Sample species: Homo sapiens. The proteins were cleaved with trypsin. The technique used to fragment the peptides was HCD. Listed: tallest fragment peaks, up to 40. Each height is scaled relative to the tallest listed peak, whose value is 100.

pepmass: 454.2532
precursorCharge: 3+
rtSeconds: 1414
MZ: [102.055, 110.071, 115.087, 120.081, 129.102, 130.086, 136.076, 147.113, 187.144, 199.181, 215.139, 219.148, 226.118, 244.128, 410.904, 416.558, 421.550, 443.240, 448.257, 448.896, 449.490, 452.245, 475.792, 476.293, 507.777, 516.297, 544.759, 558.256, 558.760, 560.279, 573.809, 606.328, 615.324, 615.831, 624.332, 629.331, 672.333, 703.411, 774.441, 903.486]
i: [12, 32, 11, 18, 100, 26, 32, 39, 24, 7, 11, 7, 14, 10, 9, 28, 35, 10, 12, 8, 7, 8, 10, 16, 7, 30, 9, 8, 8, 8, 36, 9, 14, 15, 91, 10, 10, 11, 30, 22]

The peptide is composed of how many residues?
12 amino acid residues.

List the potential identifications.
1) ITDKEAAERLSK [confident, 99%]

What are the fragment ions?
* 102.055 = E immonium
* 129.102 = y_1-H2O
* 130.086 = y_1-NH3
* 147.113 = y_1
* 187.144 = a_2
* 215.139 = b_2
* 244.128 = internal DK
* 416.558 = y_11³⁺
* 443.240 = y_8-H2O²⁺
* 448.257 = p-H2O³⁺
* 452.245 = y_8²⁺
* 507.777 = y_9-NH3²⁺
* 516.297 = y_9²⁺
* 573.809 = y_10²⁺
* 615.324 = y_11-H2O²⁺
* 615.831 = y_11-NH3²⁺
* 624.332 = y_11²⁺
* 703.411 = y_6
* 774.441 = y_7
* 903.486 = y_8